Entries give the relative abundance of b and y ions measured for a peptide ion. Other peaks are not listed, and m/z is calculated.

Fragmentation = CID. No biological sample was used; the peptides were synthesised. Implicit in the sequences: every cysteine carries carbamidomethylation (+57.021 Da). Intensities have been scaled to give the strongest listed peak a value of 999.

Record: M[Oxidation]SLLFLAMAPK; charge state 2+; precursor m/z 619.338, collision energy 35
235.075	261	b2
244.166	237	y2
259.144	1	y5++
315.203	381	y3
348.159	513	b3
389.220	11	y7++
446.243	199	y4
461.243	312	b4
502.304	13	y9++
517.280	336	y5
545.820	8	y10++
608.311	127	b5
630.364	383	y6
721.395	127	b6
777.433	999	y7
792.432	125	b7
890.517	991	y8
923.473	376	b8
994.510	379	b9
1003.601	286	y9
1090.633	52	y10
1091.563	34	b10

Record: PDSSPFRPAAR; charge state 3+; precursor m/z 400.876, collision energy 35
159.100	1	y3++
175.119	26	y1
207.627	5	y4++
213.087	96	b2
246.156	2	y2
285.677	5	y5++
300.119	20	b3
317.193	3	y3
359.211	10	y6++
387.151	15	b4
394.190	21	b7++
407.738	120	y7++
414.246	50	y4
442.717	8	b8++
451.254	87	y8++
478.235	4	b9++
484.204	6	b5
494.770	649	y9++
513.754	17	b10++
552.283	999	y10++
570.347	1	y5
631.272	1	b6
717.415	1	y6
787.373	1	b7
814.468	4	y7
884.426	1	b8
901.500	1	y8

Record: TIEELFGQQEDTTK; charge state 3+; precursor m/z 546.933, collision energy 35
175.108	16	y3++
215.139	515	b2
248.160	9	y2
297.142	14	y5++
344.182	80	b3
349.208	18	y3
361.172	51	y6++
425.201	27	y7++
453.712	68	y8++
464.235	72	y4
473.224	143	b4
527.246	162	y9++
583.788	48	y10++
586.308	380	b5
593.278	104	y5
648.309	71	y11++
712.831	999	y12++
721.336	130	y6
733.377	420	b6
790.398	51	b7
849.395	23	y7
906.416	52	y8
918.457	70	b8
1046.515	16	b9
1053.485	7	y9
1166.569	1	y10
1391.633	1	b12

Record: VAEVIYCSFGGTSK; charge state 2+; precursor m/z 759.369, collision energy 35
234.145	16	y2
300.155	118	b3
335.193	18	y3
342.172	12	y7++
392.214	79	y4
399.224	171	b4
422.187	1	y8++
449.235	141	y5
512.308	221	b5
560.261	11	y10++
596.304	113	y6
609.795	16	y11++
674.316	88	y12++
675.371	215	b6
683.336	254	y7
709.835	11	y13++
835.402	127	b7
843.367	426	y8
922.434	50	b8
1006.430	999	y9
1069.502	78	b9
1119.514	434	y10
1126.524	79	b10
1183.545	37	b11
1218.582	117	y11
1284.593	53	b12
1347.625	29	y12
1371.625	26	b13
1418.662	8	y13

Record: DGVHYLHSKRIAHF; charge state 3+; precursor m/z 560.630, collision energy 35
166.086	43	y1
173.056	9	b2
205.095	1	b4++
244.137	37	y4++
272.124	27	b3
303.145	44	y2
322.187	15	y5++
343.169	4	b6++
374.182	21	y3
386.235	12	y6++
409.183	118	b4
411.698	53	b7++
429.751	66	y7++
455.214	53	b8++
487.266	53	y4
498.280	80	y8++
519.262	47	b9++
554.822	2	y9++
572.246	55	b5
597.312	18	b10++
636.354	682	y10++
643.367	41	y5
653.854	19	b11++
685.330	64	b6
689.373	130	b12++
704.883	999	y11++
754.418	46	y12++
757.902	791	b13++
771.462	35	y6
822.389	45	b7
858.494	75	y7
909.421	8	b8
995.553	15	y8
1037.516	4	b9
1108.637	18	y9
1271.701	1	y10
1306.702	1	b11
1377.739	1	b12

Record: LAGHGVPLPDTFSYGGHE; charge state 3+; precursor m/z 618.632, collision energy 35
185.128	2	b2
200.085	1	y4++
242.150	1	b3
268.153	3	b6++
285.119	15	y2
316.679	31	b7++
325.132	5	y6++
342.141	34	y3
373.221	112	b8++
379.209	6	b4
399.162	233	y4
421.748	59	b9++
436.230	4	b5
449.190	47	y8++
479.261	49	b10++
506.704	11	y9++
529.785	267	b11++
535.299	141	b6
555.230	999	y10++
562.226	245	y5
603.319	215	b12++
632.352	50	b7
646.835	161	b13++
649.258	452	y6
660.299	95	y12++
709.833	23	y13++
728.367	151	b14++
738.344	4	y14++
745.436	710	b8
756.878	99	b15++
785.388	16	b16++
796.326	145	y7
835.384	10	y16++
842.488	2	b9
853.918	79	b17++
897.374	68	y8
957.515	45	b10
1012.401	42	y9
1058.563	31	b11
1109.453	88	y10
1205.631	4	b12
1222.537	1	y11
1292.663	1	b13
1319.590	1	y12

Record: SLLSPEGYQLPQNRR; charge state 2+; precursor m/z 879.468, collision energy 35
314.207	30	b3
331.220	11	y2
401.239	28	b4
445.263	9	y3
456.262	11	y7++
498.292	10	b5
537.794	25	y8++
566.305	999	y9++
573.322	13	y4
627.335	47	b6
630.826	21	y10++
670.374	224	y5
679.352	267	y11++
684.356	8	b7
722.868	204	y12++
779.410	132	y13++
783.458	46	y6
792.412	8	b14++
847.420	244	b8
911.517	14	y7
975.478	68	b9
1074.580	9	y8
1088.562	54	b10
1131.602	45	y9
1185.615	6	b11
1260.644	6	y10
1313.674	6	b12
1357.697	33	y11
1427.717	101	b13
1444.729	14	y12
1557.813	1	y13
1583.818	90	b14

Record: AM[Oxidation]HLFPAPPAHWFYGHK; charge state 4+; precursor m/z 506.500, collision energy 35
147.113	2	y1
171.100	4	y3++
178.573	1	b3++
219.080	1	b2
235.115	3	b4++
284.172	2	y2
308.649	114	b5++
325.493	3	y7+++
326.166	1	y5++
341.193	2	y3
349.172	2	y8+++
356.139	6	b3
357.176	51	b6++
381.523	5	y9+++
392.694	323	b7++
396.199	3	b11+++
413.873	311	y10+++
419.206	9	y6++
437.552	3	y11+++
441.221	70	b8++
458.225	17	b12+++
469.223	16	b4
507.248	1	b13+++
518.926	9	y13+++
523.254	5	y8++
525.266	5	b10++
556.621	6	y14+++
561.603	5	b14+++
571.780	136	y9++
580.610	3	b15+++
593.795	6	b11++
602.307	15	y15+++
616.291	185	b5
620.307	999	y10++
626.296	8	b16+++
651.319	8	y16+++
651.325	8	y5
655.825	66	y11++
686.835	2	b12++
704.352	457	y12++
713.344	17	b6
777.886	4	y13++
784.381	87	b7
834.428	1	y14++
837.404	4	y6
870.411	1	b15++
881.434	1	b8
938.941	1	b16++
974.463	1	y7
976.475	1	y16++
1045.500	1	y8
1142.553	1	y9
1239.606	1	y10

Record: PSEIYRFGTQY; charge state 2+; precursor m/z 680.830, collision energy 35
310.140	62	y2
314.135	232	b3
373.695	5	b6++
386.193	3	y6++
411.187	40	y3
427.219	230	b4
447.229	7	b7++
468.209	30	y4
475.740	20	b8++
524.267	15	y8++
526.264	51	b9++
588.788	6	y9++
590.293	999	b10++
615.277	227	y5
632.304	11	y10++
746.383	521	b6
771.378	404	y6
893.452	235	b7
934.442	797	y7
950.473	169	b8
1047.526	287	y8
1051.521	199	b9
1176.568	246	y9
1179.579	48	b10
1263.600	154	y10

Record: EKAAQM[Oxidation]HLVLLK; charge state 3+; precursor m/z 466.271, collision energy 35
147.113	98	y1
165.095	4	b3++
187.144	2	y3++
200.613	6	b4++
258.145	12	b2
260.197	50	y2
293.220	59	y5++
329.182	56	b3
338.160	14	b6++
361.750	63	y6++
373.281	85	y3
400.219	12	b4
435.267	94	y7++
463.232	2	b8++
472.349	161	y4
499.297	82	y8++
512.766	56	b9++
528.278	30	b5
534.815	421	y9++
569.308	81	b10++
570.334	999	y10++
585.433	241	y5
625.850	202	b11++
634.381	40	y11++
675.313	6	b6
722.492	77	y6
812.372	4	b7
869.528	18	y7
925.456	2	b8
997.586	3	y8
1024.524	1	b9
1068.623	1	y9
1137.609	1	b10

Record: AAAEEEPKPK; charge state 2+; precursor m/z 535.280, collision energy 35
214.119	69	b3
343.161	241	b4
364.203	200	y6++
372.261	76	y3
464.243	714	y8++
469.313	999	y4
472.204	338	b5
598.356	325	y5
601.246	230	b6
727.398	463	y6
826.394	258	b8
856.441	160	y7
923.447	133	b9
927.478	226	y8
998.515	52	y9